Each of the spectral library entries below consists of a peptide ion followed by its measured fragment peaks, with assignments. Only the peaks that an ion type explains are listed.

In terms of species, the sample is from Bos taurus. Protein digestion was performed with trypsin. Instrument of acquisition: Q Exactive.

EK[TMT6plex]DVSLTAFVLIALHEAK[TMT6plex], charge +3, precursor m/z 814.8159
102.055 10 a1
110.072 73 immonium H
120.081 93 immonium F
173.129 19 internal SL-CO
201.123 16 internal SL
230.170 100 intact tag
267.109 11 internal HE
357.212 28 y4²⁺
376.275 71 y1
447.312 49 y2
487.314 9 b2
492.781 11 b7-H2O²⁺
501.786 9 b7²⁺
528.301 21 b8-H2O²⁺
537.309 19 b8²⁺
562.354 9 y8²⁺
576.356 46 y3
601.836 9 b9-H2O²⁺
602.335 20 b3
610.839 22 b9²⁺
651.367 9 b10-H2O²⁺
660.373 17 b10²⁺
701.408 14 b4
713.414 56 y4
788.432 9 b5
808.485 10 y5-H2O
826.501 23 y5
897.538 29 y6
901.518 10 b6
1010.625 13 y7
1073.606 16 b8
1220.676 16 b9
1319.744 10 b10
1432.824 9 b11
Confidence: fairly confident
Runners-up: K[TMT6plex]EDVSLTAFVLIALHEAK[TMT6plex] - doubtful

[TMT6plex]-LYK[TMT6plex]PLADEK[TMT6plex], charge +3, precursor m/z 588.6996
102.055 4 immonium E
136.076 15 immonium Y
230.170 100 intact tag
315.259 7 a1
343.254 10 b1
376.276 44 y1
432.291 6 b3²⁺
505.319 13 y2
620.346 4 y3
629.890 3 y7²⁺
630.392 11 b7²⁺
691.384 5 y4
711.429 4 y8²⁺
901.517 15 y6
Confidence: confident

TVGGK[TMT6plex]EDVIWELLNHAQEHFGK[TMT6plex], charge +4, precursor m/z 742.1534
101.072 15 immonium Q
102.056 6 immonium E
110.072 60 immonium H
120.081 32 immonium F
159.092 57 immonium W
173.129 100 a2
201.124 26 b2
227.176 6 internal LL
230.171 61 intact tag
252.110 7 internal NH
316.130 18 internal WE
376.276 36 y1
429.214 10 internal IWE
433.298 44 y2
472.311 13 internal GGK[TMT6plex]
523.283 6 y7²⁺
580.367 36 y3
591.816 14 y8²⁺
601.353 12 internal GGK[TMT6plex]E
648.837 16 y9²⁺
705.381 13 y10²⁺
717.423 21 y4
761.920 13 y11²⁺
762.422 14 y11²⁺+i
817.438 7 y12-H2O²⁺
826.443 15 y12²⁺
846.467 12 y5
898.481 7 b7-H2O
916.494 24 b7
919.484 25 y13²⁺
922.503 11 y20³⁺
974.530 11 y6
1015.566 14 b8
1045.567 15 y7
1128.651 9 b9
Confidence: confident

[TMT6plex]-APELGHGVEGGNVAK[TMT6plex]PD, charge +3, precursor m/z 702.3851
110.072 72 immonium H
230.170 100 intact tag
273.211 7 a1
301.208 11 b1
417.738 19 b6²⁺
446.247 39 b7²⁺
495.782 7 b8²⁺
527.304 9 b3
560.305 7 b9²⁺
588.355 6 y3
640.391 7 b4
659.391 10 y4
696.708 9 p-NH3³⁺
697.407 28 b5
986.552 5 y8
1115.590 9 y9
Confidence: confident